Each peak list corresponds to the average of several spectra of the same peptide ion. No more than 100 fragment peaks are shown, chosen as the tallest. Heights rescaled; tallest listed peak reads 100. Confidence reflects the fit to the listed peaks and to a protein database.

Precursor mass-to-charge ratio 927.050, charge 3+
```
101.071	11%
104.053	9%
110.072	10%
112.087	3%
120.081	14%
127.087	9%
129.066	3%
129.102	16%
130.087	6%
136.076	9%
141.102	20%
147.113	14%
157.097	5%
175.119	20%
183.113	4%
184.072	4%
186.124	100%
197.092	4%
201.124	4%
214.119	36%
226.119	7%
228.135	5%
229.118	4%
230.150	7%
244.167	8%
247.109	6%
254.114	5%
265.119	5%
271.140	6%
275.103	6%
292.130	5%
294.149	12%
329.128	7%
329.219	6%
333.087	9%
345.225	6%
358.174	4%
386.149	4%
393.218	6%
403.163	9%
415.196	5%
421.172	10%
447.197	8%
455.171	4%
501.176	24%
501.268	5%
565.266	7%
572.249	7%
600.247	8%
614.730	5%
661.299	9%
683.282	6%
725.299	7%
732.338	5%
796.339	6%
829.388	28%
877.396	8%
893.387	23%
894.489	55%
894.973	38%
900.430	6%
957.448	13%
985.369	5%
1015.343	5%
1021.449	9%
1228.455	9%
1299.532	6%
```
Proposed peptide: NVGSFDNNDENVGSGMVGAPAC(cam)GDVM(ox)K with a sodium ion in place of a proton (+21.982 Da) (unlocalised) (near certain, 99%)
Protein match: Iron-sulfur cluster assembly scaffold protein IscU (iscU, P0ACD4); Position in protein: 16-42
Fragment assignments:
104.053 imm. M
120.081 imm. F
129.102 y1-H2O
130.087 y1-NH3
147.113 y1
186.124 a2
197.092 b2-NH3
214.119 b2
226.119 internal GAP
228.135 internal VGA
230.150 y2-CH4SO
254.114 b3-NH3
271.140 b3
292.130 internal GSF
294.149 y2
329.128 internal PAC(cam)
329.219 y3-CH4SO
333.087 internal C(cam)GD
358.174 b4
386.149 internal PAC(cam)G
393.218 y3
415.196 y8-CH4SO++
447.197 y8++
501.176 internal PAC(cam)GD
501.268 y5-CH4SO
565.266 y5
600.247 internal PAC(cam)GDV
661.299 y6-CH4SO
725.299 y6
732.338 y7-CH4SO
796.339 y7
829.388 y8-CH4SO
893.387 y8
900.430 y9-CH4SO
957.448 y10-CH4SO
985.369 b9
1021.449 y10
1228.455 b11

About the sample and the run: Origin (species): Escherichia coli. The technique used to fragment the peptides was HCD.